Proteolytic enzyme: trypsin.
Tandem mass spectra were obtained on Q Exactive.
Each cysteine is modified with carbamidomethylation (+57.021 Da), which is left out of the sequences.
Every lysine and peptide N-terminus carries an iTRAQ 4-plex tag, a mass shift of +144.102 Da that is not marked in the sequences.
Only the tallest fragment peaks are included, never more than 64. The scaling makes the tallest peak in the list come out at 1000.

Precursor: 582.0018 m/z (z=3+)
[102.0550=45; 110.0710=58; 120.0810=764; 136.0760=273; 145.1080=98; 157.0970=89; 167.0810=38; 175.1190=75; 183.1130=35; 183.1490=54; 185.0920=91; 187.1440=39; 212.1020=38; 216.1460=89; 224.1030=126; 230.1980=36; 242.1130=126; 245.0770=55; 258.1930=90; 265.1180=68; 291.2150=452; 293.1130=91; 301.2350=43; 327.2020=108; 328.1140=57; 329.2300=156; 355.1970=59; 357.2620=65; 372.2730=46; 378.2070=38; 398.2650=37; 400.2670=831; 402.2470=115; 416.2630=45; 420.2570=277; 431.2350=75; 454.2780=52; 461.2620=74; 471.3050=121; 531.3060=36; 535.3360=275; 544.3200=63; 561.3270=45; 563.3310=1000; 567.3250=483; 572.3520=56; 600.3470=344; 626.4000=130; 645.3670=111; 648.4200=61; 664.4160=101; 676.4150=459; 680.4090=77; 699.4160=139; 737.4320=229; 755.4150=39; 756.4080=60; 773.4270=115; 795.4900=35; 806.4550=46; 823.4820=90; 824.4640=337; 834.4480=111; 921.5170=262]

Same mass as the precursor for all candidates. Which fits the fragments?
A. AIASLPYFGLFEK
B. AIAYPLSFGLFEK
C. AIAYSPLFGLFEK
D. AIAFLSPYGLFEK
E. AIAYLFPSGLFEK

E, sequence AIAYLFPSGLFEK. The b and y ions that match come to 8 for A, 9 for B, 9 for C, 8 for D and 14 for E.

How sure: secure
Assignments: y1 291.2150, y2 420.2570, y3 567.3250, y4 680.4090, y5 737.4320, y6 824.4640, y7 921.5170, y7(2+) 461.2620, b1 216.1460, b2 329.2300, b3 400.2670, b4 563.3310, b5 676.4150, b6 823.4820, y2-H2O 402.2470, y6-H2O 806.4550, a2 301.2350, a3 372.2730, a4 535.3360, a5 648.4200, a6 795.4900, internal-PS-CO 157.0970, internal-PS-H2O 167.0810, internal-PS 185.0920, internal-PSG-H2O 224.1030, internal-PSG 242.1130, internal-PSGL 355.1970, imm. E 102.0550, imm. F 120.0810, imm. Y 136.0760, whole tag 145.1080